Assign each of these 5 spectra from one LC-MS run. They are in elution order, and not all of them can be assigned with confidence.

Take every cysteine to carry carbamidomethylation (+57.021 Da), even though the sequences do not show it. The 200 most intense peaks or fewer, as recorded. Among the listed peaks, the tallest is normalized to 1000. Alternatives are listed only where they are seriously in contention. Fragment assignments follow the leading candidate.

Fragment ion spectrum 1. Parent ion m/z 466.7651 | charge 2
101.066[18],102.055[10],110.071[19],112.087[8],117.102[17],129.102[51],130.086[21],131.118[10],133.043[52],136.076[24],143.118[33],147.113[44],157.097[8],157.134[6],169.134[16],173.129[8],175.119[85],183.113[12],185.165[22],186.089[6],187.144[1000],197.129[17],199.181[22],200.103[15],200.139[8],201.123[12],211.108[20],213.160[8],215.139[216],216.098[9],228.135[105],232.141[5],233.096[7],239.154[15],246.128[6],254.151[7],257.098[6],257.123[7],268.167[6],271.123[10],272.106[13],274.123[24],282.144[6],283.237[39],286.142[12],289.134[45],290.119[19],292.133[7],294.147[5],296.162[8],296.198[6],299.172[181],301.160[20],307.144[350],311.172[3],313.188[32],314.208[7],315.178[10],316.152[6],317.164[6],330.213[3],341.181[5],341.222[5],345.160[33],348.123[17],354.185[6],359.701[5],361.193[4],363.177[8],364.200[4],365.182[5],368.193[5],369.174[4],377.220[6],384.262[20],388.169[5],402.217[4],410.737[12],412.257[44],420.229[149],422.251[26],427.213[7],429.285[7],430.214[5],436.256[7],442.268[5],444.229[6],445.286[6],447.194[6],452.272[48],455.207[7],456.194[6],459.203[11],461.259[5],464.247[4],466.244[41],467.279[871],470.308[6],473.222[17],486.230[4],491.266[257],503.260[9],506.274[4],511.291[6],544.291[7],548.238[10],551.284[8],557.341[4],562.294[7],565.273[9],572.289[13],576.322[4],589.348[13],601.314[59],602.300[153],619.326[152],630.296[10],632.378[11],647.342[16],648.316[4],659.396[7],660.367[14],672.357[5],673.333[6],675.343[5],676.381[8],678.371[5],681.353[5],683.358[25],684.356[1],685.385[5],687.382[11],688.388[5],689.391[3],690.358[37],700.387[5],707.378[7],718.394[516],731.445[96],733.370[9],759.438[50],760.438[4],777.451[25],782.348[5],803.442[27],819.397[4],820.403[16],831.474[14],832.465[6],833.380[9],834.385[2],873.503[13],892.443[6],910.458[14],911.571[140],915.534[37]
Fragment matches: 147.113 y1 | 307.144 y2 | 420.229 y3 | 491.266 y4 | 619.326 y5 | 718.394 y6 | 359.701 y6²⁺ | 831.474 y7 | 215.139 b2 | 314.208 b3 | 442.268 b4 | 129.102 y1-H2O | 130.086 y1-NH3 | 289.134 y2-H2O | 290.119 y2-NH3 | 402.217 y3-H2O | 602.300 y5-NH3 | 197.129 b2-H2O | 296.198 b3-H2O | 187.144 a2 | 185.165 int IV-CO | 200.103 int QA | 200.139 int VQ-CO | 213.160 int IV | 228.135 int VQ | 246.128 int LC-CO | 274.123 int LC | 299.172 int VQA | 313.188 int QAL | 341.222 int IVQ | 345.160 int ALC | 412.257 int IVQA | 473.222 int QALC | 133.043 Imm-C(cam)
Candidate: TIVQALCK
Conf.: confident
Modified residues: only the fixed ones; Backbone bonds with an ion: 7 of 7; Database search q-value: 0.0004; Termini: one end was not made by the enzyme

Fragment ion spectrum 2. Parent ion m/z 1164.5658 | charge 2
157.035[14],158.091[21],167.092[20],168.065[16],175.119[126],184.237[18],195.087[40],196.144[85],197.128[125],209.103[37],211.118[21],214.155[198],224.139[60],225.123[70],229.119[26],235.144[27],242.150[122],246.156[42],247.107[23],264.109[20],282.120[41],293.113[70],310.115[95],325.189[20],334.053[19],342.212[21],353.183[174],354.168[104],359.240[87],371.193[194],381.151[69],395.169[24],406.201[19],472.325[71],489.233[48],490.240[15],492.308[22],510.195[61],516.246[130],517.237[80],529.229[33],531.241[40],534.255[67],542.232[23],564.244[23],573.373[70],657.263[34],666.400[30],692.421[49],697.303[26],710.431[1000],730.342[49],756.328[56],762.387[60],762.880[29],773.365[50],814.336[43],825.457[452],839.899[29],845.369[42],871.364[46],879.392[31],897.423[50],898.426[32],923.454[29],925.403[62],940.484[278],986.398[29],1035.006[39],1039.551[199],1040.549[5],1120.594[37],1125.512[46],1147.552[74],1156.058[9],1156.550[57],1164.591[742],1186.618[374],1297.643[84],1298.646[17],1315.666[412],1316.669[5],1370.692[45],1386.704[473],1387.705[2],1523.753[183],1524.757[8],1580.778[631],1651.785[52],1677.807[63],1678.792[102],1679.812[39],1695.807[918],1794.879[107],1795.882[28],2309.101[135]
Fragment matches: 175.119 y1 | 246.156 y2 | 359.240 y3 | 472.325 y4 | 573.373 y5 | 710.431 y6 | 825.457 y7 | 940.484 y8 | 1039.551 y9 | 1186.618 y10 | 1315.666 y11 | 1386.704 y12 | 1523.753 y13 | 762.387 y13²⁺ | 1580.778 y14 | 1695.807 y15 | 1794.879 y16 | 242.150 b2 | 371.193 b3 | 534.255 b4 | 158.091 y1-NH3 | 342.212 y3-NH3 | 692.421 y6-H2O | 923.454 y8-NH3 | 1297.643 y11-H2O | 1677.807 y15-H2O | 1678.792 y15-NH3 | 839.899 y15-NH3²⁺ | 224.139 b2-H2O | 225.123 b2-NH3 | 353.183 b3-H2O | 354.168 b3-NH3 | 516.246 b4-H2O | 730.342 b6-H2O | 925.403 b8-NH3 | 214.155 a2 | 1156.058 prec-NH3²⁺ | 167.092 int GH-CO | 195.087 int GH | 209.103 int HA | 293.113 int EY | 310.115 int N[Deamidated]GH | 381.151 int N[Deamidated]GHA | 395.169 int GHAE | 1040.549 y9 iso1 | 1298.646 y11-H2O iso1 | 1316.669 y11 iso1 | 1387.705 y12 iso1 | 1524.757 y13 iso1 | 1795.882 y16 iso1
Candidate: QIEYVN[Deamidated]GHAEFVDDHTILAR
Conf.: probable
Modified residues: deamidation on N6; Backbone bonds with an ion: 18 of 19

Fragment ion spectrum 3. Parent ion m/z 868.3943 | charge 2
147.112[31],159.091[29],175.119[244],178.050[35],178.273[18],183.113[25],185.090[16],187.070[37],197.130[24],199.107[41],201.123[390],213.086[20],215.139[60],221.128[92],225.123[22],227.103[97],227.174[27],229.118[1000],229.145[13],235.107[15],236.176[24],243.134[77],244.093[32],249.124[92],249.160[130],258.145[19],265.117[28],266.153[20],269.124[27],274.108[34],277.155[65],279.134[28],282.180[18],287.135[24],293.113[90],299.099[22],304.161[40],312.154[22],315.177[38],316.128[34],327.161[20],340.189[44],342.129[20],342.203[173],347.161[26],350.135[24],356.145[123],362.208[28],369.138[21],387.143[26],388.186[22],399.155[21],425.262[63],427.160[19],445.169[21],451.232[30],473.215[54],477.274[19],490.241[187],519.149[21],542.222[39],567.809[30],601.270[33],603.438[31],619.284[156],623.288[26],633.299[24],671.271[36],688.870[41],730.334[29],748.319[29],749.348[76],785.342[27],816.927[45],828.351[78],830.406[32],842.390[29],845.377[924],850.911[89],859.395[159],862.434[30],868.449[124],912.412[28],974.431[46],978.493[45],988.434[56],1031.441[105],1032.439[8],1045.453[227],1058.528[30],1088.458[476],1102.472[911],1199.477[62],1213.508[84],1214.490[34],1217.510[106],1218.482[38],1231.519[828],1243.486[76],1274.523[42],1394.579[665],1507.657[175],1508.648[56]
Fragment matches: 175.119 y1 | 304.161 y2 | 490.241 y3 | 619.284 y4 | 748.319 y5 | 845.377 y6 | 988.434 y7 | 1045.453 y8 | 1102.472 y9 | 1231.519 y10 | 1394.579 y11 | 1507.657 y12 | 229.118 b2 | 342.203 b3 | 287.135 y2-NH3 | 473.215 y3-NH3 | 601.270 y4-H2O | 828.351 y6-NH3 | 1213.508 y10-H2O | 1214.490 y10-NH3 | 730.334 b7-H2O | 201.123 a2 | 859.395 prec-H2O²⁺ | 187.070 int EG | 199.107 int PE-CO | 215.139 int EL-CO | 225.123 int EL-H2O | 227.103 int PE | 243.134 int EL | 244.093 int EGG | 249.160 int LY-CO | 265.117 int YE-CO | 277.155 int LY | 293.113 int YE | 316.128 int EW | 350.135 int YEG | 356.145 int PEE | 427.160 int EEW-H2O | 445.169 int EEW | 542.222 int PEEW | 159.091 Imm-W | 1508.648 y12 iso1
Candidate: VELYEGGE[Methyl]PEEWER
Conf.: probable
Also possible: VELYE[Methyl]GGEPEEWER (unlikely)
Modified residues: methylation on E8; Backbone bonds with an ion: 12 of 13; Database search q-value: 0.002

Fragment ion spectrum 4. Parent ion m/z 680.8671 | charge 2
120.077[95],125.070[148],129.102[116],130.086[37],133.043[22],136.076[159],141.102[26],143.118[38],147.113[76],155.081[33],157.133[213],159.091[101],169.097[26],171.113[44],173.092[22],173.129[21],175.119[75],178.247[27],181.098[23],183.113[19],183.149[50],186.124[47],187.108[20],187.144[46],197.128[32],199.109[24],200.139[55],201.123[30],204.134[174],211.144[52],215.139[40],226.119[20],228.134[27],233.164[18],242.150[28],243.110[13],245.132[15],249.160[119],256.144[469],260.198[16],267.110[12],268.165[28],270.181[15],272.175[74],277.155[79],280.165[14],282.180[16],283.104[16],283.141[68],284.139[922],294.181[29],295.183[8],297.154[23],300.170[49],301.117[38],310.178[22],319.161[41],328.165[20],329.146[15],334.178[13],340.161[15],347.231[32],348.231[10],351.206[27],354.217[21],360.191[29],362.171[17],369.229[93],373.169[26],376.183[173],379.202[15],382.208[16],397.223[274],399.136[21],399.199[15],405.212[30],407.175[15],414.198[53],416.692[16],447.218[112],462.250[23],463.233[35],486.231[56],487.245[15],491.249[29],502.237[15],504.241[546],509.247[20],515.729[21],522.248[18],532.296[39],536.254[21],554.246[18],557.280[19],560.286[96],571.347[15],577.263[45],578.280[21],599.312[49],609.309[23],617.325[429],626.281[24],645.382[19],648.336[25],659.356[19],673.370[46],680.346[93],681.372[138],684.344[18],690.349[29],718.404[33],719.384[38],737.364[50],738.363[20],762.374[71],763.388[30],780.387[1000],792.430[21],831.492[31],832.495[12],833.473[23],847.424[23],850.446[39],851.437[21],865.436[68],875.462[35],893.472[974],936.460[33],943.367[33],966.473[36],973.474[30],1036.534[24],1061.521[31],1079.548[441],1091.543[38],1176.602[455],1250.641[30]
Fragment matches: 147.113 y1 | 204.134 y2 | 319.161 y3 | 376.183 y4 | 447.218 y5 | 504.241 y6 | 617.325 y7 | 780.387 y8 | 893.472 y9 | 1079.548 y10 | 1176.602 y11 | 282.180 b3 | 129.102 y1-H2O | 130.086 y1-NH3 | 186.124 y2-H2O | 187.108 y2-NH3 | 157.133 a2 | 143.118 int LG-CO | 171.113 int LG | 183.149 int IP-CO | 211.144 int IP | 242.150 int LGA | 249.160 int IY-CO | 256.144 int PW-CO | 272.175 int WI-CO | 277.155 int IY | 284.139 int PW | 300.170 int WI | 334.178 int YLG | 397.223 int IPW | 405.212 int YLGA | 463.233 int WIY | 560.286 int PWIY | 673.370 int PWIYL | 136.076 Imm-Y | 159.091 Imm-W
Candidate: AIPWIYLGAGN[Deamidated]GK
Conf.: confident
Modified residues: deamidation on N11; Backbone bonds with an ion: 11 of 12; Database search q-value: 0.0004

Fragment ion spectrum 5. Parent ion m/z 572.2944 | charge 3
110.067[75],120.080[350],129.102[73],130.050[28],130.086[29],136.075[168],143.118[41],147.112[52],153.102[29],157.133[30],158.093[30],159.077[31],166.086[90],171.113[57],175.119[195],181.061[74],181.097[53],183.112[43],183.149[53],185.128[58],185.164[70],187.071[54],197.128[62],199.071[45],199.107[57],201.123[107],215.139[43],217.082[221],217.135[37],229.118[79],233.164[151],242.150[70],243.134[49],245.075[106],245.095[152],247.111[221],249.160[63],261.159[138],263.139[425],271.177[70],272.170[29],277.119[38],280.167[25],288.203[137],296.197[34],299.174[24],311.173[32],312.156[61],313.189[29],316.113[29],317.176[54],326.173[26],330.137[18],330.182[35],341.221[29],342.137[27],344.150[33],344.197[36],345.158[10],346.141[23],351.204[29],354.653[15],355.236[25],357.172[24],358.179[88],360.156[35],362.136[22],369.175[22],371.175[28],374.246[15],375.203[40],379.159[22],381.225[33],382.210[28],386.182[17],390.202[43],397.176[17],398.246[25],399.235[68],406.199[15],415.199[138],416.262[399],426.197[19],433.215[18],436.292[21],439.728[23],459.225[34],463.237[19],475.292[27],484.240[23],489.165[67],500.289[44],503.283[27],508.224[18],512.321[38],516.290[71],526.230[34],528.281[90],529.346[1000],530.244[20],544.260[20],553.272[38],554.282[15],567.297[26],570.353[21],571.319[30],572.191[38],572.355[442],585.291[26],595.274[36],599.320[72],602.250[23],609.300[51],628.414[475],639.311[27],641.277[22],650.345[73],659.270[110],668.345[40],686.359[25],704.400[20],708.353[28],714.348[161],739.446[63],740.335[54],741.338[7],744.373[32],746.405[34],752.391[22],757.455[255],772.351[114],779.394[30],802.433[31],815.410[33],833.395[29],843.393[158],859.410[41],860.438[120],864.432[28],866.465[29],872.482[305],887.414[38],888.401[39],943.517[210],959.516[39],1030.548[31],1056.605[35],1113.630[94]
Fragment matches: nothing assigned
Candidate: unidentified

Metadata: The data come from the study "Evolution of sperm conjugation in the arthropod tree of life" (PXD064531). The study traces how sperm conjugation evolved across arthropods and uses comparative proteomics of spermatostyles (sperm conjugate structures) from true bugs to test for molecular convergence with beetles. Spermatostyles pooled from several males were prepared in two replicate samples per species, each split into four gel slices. Experimental condition: organism: Cuerna striata; material: spermatostyles (pooled from several males); extract: SDS-PAGE gel slice, in-gel tryptic digest; fraction: gel slice 3. Proteolytic enzyme: trypsin. Spectra were acquired on Orbitrap Fusion Lumos.